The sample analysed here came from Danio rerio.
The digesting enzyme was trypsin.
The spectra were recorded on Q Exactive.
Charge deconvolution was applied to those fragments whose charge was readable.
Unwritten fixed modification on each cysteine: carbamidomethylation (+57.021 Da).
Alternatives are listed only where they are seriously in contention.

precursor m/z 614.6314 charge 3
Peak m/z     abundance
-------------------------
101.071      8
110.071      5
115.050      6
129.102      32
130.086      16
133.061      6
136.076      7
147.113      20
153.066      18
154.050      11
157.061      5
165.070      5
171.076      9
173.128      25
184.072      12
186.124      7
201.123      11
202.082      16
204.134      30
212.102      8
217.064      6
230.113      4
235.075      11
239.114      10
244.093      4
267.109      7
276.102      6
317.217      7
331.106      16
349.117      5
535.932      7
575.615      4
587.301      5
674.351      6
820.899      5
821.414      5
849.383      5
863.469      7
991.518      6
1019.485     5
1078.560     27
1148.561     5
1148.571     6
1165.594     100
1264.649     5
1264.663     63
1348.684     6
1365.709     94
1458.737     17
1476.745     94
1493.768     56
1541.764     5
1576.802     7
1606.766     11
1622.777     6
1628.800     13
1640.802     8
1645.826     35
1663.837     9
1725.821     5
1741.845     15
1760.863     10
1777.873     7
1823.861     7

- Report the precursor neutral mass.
  M = (m/z − 1.00728) × 3 = 1840.872 Da.

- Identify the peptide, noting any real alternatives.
  GGSM(ox)QTVSSQFRENLGK
Probability: 99%

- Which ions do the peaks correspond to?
  147.113 (y1 +K), 204.134 (y2 +G), 317.217 (y3 +L), 863.469 (y7), 1078.560 (y9 +SQ), 1165.594 (y10 +S), 1264.663 (y11 +V), 1365.709 (y12 +T), 1493.768 (y13 +Q), 1640.802 (y14 +M(ox)), 820.899 (y14²⁺), 115.050 (b2 +GG), 202.082 (b3 +S), 349.117 (b4 +M(ox)), 129.102 (y1-H2O), 130.086 (y1-NH3), 186.124 (y2-H2O), 1148.571 (y10-NH3), 1348.684 (y12-NH3), 674.351 (y12-H2O²⁺), 1476.745 (y13-NH3), 1576.802 (y14-CH4SO), 1663.837 (y15-CH4SO), 184.072 (b3-H2O), 331.106 (b4-H2O), 173.128 (internal-TV-CO), 201.123 (internal-TV), 212.102 (internal-QT-H2O), 217.064 (internal-SM(ox)-H2O), 230.113 (internal-QT), 235.075 (internal-SM(ox)), 244.093 (internal-EN), 276.102 (internal-M(ox)Q), 101.071 (imm(Q))